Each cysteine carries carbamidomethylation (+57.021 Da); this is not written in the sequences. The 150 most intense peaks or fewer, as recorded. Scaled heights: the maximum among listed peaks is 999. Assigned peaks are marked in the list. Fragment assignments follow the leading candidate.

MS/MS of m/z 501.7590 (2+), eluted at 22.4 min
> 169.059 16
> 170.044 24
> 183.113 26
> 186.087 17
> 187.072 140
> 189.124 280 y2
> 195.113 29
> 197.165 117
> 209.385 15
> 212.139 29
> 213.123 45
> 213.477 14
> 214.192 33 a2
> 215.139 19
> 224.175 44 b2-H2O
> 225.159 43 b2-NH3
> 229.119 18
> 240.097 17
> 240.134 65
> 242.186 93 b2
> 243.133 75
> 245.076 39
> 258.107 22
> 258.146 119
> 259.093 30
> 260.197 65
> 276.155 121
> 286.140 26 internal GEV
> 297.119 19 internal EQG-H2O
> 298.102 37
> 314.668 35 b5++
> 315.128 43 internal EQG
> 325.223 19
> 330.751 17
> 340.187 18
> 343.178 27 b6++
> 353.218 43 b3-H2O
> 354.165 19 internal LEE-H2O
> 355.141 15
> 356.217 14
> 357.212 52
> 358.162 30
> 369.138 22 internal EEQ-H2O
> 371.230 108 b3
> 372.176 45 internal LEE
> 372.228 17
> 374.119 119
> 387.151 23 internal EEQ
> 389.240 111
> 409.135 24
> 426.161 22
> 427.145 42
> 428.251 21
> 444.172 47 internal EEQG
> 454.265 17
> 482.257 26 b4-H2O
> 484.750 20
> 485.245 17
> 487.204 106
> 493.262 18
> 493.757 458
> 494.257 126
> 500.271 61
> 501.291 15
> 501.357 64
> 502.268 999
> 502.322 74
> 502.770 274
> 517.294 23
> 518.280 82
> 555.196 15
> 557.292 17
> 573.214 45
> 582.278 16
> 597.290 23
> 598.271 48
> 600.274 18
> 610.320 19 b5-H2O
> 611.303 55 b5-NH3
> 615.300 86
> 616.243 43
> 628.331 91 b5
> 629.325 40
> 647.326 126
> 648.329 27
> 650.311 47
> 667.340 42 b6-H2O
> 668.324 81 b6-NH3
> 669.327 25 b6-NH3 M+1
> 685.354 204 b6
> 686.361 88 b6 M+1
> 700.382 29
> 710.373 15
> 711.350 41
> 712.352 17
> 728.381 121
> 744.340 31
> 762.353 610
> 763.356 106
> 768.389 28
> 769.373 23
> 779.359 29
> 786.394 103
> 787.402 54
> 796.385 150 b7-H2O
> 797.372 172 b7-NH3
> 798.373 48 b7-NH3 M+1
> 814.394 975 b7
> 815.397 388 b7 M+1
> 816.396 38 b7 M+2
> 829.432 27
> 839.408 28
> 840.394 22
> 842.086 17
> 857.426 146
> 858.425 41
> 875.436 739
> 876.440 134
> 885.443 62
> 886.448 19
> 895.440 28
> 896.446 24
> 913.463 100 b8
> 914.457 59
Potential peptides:
  KLEEQGEVA | 99%
Modified residues: none
Theoretical neutral mass: 1001.5029 Da
Mass error: +0.5 ppm
Intensity explained: 33%
Bonds covered: 6 of 8
Observed mass: 1001.503 Da
Order not shown by the fragments: K1-L2, E4-Q5
Probably co-isolated: KLDEELEK, charge 2, m/z 502.27; its peaks: y2 276.155; b3 357.212; y3 389.240; y4 518.280; b5 615.300; y5 647.326; b6 728.381; y6 762.353; b7 857.426; y7 875.436

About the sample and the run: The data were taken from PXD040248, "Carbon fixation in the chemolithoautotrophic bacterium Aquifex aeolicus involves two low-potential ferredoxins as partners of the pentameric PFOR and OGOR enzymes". The biological source of the sample is Aquifex aeolicus. The sample: strain: VF5; material: cells; medium: SME mineral medium with thiosulfate under H2/CO2; time: late exponential phase; extract: total protein extract (5% SDS), S-Trap digestion. The sample was digested using trypsin. The peptide ions were fragmented by HCD; the mass spectrometer was Q Exactive.